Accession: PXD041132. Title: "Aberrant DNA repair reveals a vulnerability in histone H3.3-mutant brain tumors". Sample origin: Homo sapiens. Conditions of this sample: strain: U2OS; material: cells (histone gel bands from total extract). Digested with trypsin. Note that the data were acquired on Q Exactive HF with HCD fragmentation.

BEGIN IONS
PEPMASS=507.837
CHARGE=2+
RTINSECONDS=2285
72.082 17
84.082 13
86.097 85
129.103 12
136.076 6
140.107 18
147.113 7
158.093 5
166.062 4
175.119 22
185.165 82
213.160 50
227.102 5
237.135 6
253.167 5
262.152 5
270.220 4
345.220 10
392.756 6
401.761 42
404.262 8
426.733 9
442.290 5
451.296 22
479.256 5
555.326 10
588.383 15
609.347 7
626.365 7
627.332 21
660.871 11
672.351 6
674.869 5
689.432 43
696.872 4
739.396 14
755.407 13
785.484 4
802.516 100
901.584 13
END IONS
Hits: {"IVLTK[+56.0262]TKR": "85%", "anything else": "15%"}
Formula: C46H87N13O12
Calculated mass: 1013.6597 Da
Matched intensity: 75%
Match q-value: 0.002
Protein's organism: Homo sapiens
Neutral mass: 1013.659 Da
Residues whose order the peaks leave open: T6-K7
Explained peaks: immonium V at 72.082, immonium K-NH3 at 84.082, immonium L/I at 86.097, y1-NH3 at 158.093, y1 at 175.119, a2 at 185.165, b2 at 213.160, y5++ at 345.220, y6-H2O++ at 392.756, y6++ at 401.761, y3 at 404.262, y7-H2O++ at 442.290, y7++ at 451.296, y4 at 588.383, y5 at 689.432, y6-NH3 at 785.484, y6 at 802.516, y7 at 901.584